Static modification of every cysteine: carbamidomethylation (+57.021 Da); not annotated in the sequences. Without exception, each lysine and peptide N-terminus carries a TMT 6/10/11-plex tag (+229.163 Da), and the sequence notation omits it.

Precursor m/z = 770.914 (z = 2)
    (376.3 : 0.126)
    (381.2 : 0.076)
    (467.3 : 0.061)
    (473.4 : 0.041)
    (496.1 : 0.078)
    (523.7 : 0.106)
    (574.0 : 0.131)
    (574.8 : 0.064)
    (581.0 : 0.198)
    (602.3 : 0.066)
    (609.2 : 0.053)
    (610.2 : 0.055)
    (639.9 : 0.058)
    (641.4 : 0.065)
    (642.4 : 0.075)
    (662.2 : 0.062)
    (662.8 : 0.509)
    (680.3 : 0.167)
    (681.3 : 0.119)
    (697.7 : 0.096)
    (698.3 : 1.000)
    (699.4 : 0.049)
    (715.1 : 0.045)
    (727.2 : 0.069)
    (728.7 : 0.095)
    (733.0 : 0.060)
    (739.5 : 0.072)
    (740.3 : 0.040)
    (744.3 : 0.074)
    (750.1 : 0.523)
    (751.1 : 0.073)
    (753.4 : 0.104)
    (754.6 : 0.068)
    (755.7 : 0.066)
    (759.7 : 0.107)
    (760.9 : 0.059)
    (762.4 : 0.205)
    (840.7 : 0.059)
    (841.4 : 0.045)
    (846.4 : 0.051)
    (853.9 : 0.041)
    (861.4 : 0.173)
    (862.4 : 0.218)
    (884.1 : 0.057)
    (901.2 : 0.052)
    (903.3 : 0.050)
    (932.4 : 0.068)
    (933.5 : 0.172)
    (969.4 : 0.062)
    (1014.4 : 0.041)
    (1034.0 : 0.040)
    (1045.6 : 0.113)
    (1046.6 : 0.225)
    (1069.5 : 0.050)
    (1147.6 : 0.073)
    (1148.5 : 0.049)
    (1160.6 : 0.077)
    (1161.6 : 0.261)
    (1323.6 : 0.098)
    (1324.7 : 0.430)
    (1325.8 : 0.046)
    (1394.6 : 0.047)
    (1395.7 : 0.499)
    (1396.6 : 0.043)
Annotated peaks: 381.2 -> y3+, 496.1 -> y4+, 609.2 -> y5+, 641.4 -> b4+, 662.2 -> y6-H2O+, 680.3 -> b5-H2O+ or y6+, 698.3 -> b5+, 699.4 -> b5+ 13C, 861.4 -> b6+, 932.4 -> b7+, 1045.6 -> b8+, 1160.6 -> b9+, 1323.6 -> b10+, 1394.6 -> b11+
Sequence: ALNLGYALDYAQ (99%)
Modifications: only the fixed ones
Monoisotopic mass: 1539.8136 Da
Intensity explained: 26%
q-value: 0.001
Species: Homo sapiens
Measured neutral mass: 1539.813 Da
Order taken from the database: A1-L4

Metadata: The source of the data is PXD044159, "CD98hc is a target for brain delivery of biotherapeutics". Sample source (organism): Homo sapiens. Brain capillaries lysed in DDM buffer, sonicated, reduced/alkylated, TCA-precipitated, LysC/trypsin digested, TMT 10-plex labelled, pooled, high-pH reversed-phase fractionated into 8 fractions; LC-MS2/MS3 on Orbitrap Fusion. Protease: trypsin. Acquired on Orbitrap Fusion with CID. Fragment masses are of low resolution, good to about 0.5 m/z.